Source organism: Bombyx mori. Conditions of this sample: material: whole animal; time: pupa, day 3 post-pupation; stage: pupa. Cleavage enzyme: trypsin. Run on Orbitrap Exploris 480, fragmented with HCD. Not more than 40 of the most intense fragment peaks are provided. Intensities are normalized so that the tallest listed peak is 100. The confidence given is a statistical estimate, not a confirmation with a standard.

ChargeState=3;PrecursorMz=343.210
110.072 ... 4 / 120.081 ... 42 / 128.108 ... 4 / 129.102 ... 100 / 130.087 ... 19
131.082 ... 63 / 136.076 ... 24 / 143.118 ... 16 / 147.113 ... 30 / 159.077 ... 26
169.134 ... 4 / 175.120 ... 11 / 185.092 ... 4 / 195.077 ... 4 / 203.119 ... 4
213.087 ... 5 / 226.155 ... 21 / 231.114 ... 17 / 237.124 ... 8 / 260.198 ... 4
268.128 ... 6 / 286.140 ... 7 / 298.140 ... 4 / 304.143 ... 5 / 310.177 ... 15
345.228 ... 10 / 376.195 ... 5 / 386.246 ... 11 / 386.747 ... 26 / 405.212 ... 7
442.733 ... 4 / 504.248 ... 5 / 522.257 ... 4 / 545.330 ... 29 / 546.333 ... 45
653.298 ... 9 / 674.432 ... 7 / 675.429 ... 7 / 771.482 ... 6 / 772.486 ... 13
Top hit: SAVPKPSTIK
Confidence: moderate
Neutral mass: 1026.608 Da
Fragment annotation:
| m/z | ion |
|---|---|
| 129.102 | y1-H2O |
| 131.082 | a2 |
| 147.113 | y1 |
| 545.330 | y5 |
| 159.077 | b2 |
| 130.087 | y1-NH3 |
| 286.140 | internal PST |
| 268.128 | internal PST-H2O |
| 260.198 | y2 |